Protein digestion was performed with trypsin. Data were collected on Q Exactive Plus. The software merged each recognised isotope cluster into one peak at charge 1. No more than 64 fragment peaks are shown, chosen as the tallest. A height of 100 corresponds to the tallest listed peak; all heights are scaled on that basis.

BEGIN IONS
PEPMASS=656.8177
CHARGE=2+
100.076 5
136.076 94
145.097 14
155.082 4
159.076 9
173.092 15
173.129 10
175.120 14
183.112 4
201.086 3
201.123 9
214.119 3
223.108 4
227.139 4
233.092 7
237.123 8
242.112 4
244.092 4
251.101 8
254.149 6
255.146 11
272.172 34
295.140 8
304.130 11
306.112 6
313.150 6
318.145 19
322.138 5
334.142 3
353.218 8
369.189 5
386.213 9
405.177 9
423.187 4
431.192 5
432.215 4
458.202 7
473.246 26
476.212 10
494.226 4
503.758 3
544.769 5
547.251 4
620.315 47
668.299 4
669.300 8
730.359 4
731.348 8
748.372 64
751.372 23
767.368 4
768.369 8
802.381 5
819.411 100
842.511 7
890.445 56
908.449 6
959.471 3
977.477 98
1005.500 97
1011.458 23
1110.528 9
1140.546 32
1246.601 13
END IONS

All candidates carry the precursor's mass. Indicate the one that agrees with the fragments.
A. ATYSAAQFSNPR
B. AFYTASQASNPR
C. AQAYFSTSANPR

A, sequence ATYSAAQFSNPR.

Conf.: 99%
Peaks accounted for:
- 819.41: y7
- 977.48: y9
- 136.08: imm. Y
- 748.37: y6
- 890.45: y8
- 620.32: y5
- 272.17: y2
- 1140.55: y10
- 473.25: y4
- 318.15: b3-H2O
- 173.09: b2
- 175.12: y1
- 145.10: a2
- 255.15: y2-NH3
- 304.13: internal YSA-H2O
- 476.21: b5-H2O
- 386.21: y3
- 159.08: internal SA
- 405.18: b4-H2O
- 251.10: internal YS
- 731.35: y6-NH3
- 233.09: internal YS-H2O
- 802.38: y7-NH3
- 322.14: internal YSA
- 369.19: y3-NH3
- 155.08: b2-H2O
- 547.25: b6-H2O
- 730.36: y6-H2O
- 423.19: b4
- 223.11: internal YS-CO
- 494.23: b5
- 959.47: y9-H2O